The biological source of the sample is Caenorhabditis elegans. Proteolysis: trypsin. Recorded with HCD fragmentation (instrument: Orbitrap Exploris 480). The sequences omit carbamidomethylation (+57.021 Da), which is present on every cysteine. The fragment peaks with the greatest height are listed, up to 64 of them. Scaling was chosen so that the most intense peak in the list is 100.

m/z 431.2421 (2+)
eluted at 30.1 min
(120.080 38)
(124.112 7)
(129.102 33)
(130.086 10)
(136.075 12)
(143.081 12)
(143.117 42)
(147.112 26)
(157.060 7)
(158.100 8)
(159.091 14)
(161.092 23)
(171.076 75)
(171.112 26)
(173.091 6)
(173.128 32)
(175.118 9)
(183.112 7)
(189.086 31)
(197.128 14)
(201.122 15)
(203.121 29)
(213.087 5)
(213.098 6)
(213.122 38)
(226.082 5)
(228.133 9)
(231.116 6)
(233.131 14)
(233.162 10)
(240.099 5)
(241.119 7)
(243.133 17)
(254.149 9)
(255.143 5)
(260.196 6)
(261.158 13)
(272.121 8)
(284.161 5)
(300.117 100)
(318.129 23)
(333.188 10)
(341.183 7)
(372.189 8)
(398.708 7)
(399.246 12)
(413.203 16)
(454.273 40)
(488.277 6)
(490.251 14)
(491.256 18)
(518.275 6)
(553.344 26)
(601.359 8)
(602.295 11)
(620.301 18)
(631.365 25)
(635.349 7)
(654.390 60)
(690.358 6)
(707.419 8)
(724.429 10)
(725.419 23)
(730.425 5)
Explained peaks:
m/z 147.112: y1 +K
m/z 260.196: y2 +I
m/z 518.275: y4 +EE
m/z 631.365: y5 +I
m/z 730.425: y6 +V
m/z 231.116: b2 +MV
m/z 129.102: y1-H2O
m/z 130.086: y1-NH3
m/z 203.121: a2
Suggested sequence: MVIEEIK (fairly confident, 90%)
Modified residues: none
Theoretical neutral mass: 860.4677 Da